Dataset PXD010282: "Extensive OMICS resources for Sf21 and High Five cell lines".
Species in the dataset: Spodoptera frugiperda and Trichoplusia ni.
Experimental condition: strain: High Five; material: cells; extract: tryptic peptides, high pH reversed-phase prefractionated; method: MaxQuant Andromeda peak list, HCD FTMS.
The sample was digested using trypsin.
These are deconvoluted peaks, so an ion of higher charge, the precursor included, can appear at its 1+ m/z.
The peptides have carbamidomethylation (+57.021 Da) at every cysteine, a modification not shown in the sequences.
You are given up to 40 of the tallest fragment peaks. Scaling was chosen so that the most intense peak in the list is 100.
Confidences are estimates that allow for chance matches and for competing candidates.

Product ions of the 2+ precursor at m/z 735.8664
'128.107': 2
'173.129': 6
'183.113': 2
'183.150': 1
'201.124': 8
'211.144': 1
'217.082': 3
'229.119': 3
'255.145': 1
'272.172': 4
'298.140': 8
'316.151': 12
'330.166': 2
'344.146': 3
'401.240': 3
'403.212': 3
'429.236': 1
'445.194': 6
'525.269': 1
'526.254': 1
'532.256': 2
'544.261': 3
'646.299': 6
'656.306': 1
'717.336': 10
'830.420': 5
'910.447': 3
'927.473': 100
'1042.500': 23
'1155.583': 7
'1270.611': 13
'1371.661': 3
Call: VTDLDPLANEMPR
ID confidence: 0.99
Chemical formula: C62H103N17O22S
Theoretical neutral mass: 1469.7184 Da
Explained intensity: 99%
Cleavages seen: 11 of 12
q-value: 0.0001
Precursor neutral mass: 1469.718 Da
What each peak is:
'128.107': 2 <unassigned>
'173.129': 6 <a2>
'183.113': 2 <b2-H2O>
'183.150': 1 <int. PL-CO>
'201.124': 8 <b2>
'211.144': 1 <int. PL>
'217.082': 3 <int. TD>
'229.119': 3 <int. DL>
'255.145': 1 <y2-NH3>
'272.172': 4 <y2>
'298.140': 8 <b3-H2O>
'316.151': 12 <b3>
'330.166': 2 <int. TDL>
'344.146': 3 <int. DLD>
'401.240': 3 <a4>
'403.212': 3 <y3>
'429.236': 1 <b4>
'445.194': 6 <int. TDLD>
'525.269': 1 <int. PLANE>
'526.254': 1 <b5-H2O>
'532.256': 2 <y4>
'544.261': 3 <b5>
'646.299': 6 <y5>
'656.306': 1 <int. PLANEM>
'717.336': 10 <y6>
'830.420': 5 <y7>
'910.447': 3 <y8-NH3>
'927.473': 100 <y8>
'1042.500': 23 <y9>
'1155.583': 7 <y10>
'1270.611': 13 <y11>
'1371.661': 3 <y12>